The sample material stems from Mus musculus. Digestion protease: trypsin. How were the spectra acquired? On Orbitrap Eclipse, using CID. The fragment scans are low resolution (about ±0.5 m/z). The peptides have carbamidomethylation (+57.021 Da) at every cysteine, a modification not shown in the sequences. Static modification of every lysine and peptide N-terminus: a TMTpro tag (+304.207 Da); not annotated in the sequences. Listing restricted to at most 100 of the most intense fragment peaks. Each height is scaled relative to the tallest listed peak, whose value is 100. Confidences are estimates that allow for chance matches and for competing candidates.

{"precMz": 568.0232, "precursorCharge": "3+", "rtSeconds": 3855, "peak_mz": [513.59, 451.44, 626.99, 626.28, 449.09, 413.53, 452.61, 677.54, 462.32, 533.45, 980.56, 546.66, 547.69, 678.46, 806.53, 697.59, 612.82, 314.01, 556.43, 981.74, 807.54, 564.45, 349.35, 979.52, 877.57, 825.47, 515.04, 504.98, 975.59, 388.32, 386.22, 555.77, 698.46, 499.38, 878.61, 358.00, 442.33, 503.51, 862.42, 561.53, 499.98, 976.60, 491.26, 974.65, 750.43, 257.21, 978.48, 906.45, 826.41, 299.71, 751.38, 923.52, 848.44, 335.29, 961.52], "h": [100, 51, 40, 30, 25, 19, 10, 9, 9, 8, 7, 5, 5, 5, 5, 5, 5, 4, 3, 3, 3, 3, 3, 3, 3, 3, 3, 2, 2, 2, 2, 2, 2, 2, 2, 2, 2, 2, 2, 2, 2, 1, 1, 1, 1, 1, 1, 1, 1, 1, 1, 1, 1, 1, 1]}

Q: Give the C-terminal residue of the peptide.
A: K, that is, lysine.

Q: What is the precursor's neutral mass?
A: Take the m/z, subtract 1.00728, multiply what remains by 3, and you get 1701.048 Da.

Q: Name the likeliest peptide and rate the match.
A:
1. HALAQAELLK	0.99

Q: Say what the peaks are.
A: b3++ 314.01; b4++ 349.35; b5++ 413.53; b6++ 449.09; y1 451.44; y1 isotope 452.61; b7++ 513.59; y2 564.45; b9++ or b3 626.28; y3 677.54; y3 isotope 678.46; b4 697.59; b4 isotope 698.46; y4 806.53; b5 825.47; b5 isotope 826.41; y5 877.57; y5 isotope 878.61

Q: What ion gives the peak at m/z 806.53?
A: m/z 806.53 = y4; the last 4 residues (ELLK), charge 1+.

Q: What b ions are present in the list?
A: b3, b4, b5, b6 and b7.

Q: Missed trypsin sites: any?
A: No missed cleavages.

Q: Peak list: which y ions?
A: y1, y2, y3, y4 and y5.